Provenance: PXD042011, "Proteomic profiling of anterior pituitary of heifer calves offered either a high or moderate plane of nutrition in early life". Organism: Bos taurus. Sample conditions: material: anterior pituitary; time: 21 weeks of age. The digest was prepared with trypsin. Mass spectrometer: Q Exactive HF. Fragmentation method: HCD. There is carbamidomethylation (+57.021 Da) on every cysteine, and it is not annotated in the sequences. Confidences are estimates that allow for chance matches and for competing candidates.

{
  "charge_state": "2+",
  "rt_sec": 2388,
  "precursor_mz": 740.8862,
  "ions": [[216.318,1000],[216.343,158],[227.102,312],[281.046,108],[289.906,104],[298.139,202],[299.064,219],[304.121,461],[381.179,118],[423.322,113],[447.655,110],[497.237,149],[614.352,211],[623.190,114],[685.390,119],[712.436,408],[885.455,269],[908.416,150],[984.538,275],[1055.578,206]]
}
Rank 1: AGPEAAVEAAPEGALK - high
Modified residues: none
Precursor error: +0.6 ppm
Bonds covered: 4 of 15
From protein: Nuclear receptor corepressor 2 (NCOR2, A0A3Q1MY21)
Organism: Bos taurus
Precursor neutral mass: 1479.758 Da
Labelled peaks: y6 (614.35), y7 (685.39), y10 (984.54), y11 (1055.58), b6 (497.24), internal PEA (298.14)